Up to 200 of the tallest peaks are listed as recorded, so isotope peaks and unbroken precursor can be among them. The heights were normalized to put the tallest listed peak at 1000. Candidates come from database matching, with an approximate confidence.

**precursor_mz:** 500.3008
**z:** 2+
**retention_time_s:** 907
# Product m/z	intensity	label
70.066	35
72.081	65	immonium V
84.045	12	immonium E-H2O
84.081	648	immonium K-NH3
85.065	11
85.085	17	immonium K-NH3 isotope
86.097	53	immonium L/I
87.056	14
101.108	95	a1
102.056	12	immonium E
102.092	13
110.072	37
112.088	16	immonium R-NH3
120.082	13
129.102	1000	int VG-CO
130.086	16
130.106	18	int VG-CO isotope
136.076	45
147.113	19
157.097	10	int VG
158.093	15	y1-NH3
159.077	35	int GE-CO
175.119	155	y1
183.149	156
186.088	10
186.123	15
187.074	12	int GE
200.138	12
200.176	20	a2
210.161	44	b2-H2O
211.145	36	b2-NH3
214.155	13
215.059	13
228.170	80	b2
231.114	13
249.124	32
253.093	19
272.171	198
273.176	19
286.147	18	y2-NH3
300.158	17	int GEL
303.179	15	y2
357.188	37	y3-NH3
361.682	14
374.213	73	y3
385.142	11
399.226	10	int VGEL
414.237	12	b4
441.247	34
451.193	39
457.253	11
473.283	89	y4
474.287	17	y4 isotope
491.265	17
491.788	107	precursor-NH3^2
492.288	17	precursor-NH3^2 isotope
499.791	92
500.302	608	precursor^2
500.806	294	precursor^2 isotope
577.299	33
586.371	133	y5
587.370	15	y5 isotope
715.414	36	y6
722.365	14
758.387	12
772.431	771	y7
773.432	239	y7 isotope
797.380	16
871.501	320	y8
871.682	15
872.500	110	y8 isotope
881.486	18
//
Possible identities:
#1 KVGELVAQR - 0.99
Mods: none; Precursor mass error: -0.2 ppm; Share of listed intensity explained: 84%; Bond coverage: 8 of 8; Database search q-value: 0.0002; Protein: Large ribosomal subunit protein uL18 (rplR, Q0RRQ5); Residues: 55-63; Taxon: Frankia alni; Measured neutral mass: 998.587 Da

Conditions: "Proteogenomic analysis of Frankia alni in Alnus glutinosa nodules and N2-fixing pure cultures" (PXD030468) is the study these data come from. The material is from Frankia alni. Digestion was done with trypsin. Instrument | Q Exactive HF.